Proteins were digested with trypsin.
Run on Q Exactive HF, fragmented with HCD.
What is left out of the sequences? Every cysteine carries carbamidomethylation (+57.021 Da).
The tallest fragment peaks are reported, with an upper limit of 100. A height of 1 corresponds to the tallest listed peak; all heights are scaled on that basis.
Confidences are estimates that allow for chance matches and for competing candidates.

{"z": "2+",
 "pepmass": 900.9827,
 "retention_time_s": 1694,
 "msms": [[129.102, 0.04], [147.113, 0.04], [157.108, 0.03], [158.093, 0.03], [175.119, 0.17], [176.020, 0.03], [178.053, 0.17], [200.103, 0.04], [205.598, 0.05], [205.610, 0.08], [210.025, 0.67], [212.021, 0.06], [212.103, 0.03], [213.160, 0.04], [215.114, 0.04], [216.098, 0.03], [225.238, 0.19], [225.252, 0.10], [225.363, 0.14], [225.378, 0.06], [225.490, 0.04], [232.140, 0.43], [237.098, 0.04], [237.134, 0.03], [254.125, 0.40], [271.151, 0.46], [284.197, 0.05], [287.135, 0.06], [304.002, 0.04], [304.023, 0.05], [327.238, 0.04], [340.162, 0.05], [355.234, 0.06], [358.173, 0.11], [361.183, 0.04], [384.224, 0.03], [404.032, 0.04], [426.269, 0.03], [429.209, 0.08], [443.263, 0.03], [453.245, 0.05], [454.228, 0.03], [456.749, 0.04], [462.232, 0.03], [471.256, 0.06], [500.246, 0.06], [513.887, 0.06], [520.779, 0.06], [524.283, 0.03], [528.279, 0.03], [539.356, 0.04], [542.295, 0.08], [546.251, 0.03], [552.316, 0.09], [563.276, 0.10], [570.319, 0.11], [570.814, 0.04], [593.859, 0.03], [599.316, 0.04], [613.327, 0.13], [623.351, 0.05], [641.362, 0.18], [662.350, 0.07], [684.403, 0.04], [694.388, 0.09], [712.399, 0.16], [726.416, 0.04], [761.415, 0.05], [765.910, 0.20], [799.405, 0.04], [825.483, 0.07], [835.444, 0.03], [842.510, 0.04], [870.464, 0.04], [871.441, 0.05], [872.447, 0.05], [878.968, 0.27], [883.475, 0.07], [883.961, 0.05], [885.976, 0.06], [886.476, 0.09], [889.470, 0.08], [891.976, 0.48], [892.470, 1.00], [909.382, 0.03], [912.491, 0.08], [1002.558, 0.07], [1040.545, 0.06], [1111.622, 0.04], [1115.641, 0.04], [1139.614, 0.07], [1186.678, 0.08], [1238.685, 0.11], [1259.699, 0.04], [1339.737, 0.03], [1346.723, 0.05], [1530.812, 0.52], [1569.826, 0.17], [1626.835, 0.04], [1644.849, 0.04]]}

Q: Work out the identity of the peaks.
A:
ion	m/z
y1 +R	175.119
y2 +G	232.140
y3 +E	361.183
y4 +T	462.232
y5 +T	563.276
y6 +V	662.350
y7 +V	761.415
y8 +Q	889.470
y9 +I	1002.558
y10 +L	1115.641
y12 +GS	1259.699
y13 +S	1346.723
y15 +PS	1530.812
y15++	765.910
b2 +NR	271.151
b8	799.405
b9 +I	912.491
b9++	456.749
b10 +Q	1040.545
b10++	520.779
b11 +V	1139.614
b12 +V	1238.685
b13 +T	1339.737
b15 +TE	1569.826
b16 +G	1626.835
y1-H2O	157.108
y1-NH3	158.093
y2-NH3	215.114
y5-NH3	546.251
y8-NH3	872.447
y16-NH3++	835.444
b2-NH3	254.125
a11	1111.622
precursor-H2O++	891.976
precursor-NH3++	892.470
int(LIQ)	355.234

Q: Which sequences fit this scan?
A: NRPSSGSLIQVVTTEGR 99%

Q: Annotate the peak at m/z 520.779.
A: The identity of the m/z 520.779 peak is b10++: the first 10 residues (NRPSSGSLIQ), charge 2+.

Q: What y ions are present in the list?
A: y1, y2, y3, y4, y5, y6, y7, y8, y9, y10, y12, y13 and y15.

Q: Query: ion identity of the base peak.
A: The peak at m/z 892.470 is precursor-NH3++: the whole peptide after loss of ammonia.

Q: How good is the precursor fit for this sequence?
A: The expected m/z is 900.9818, making the error +1.0 ppm.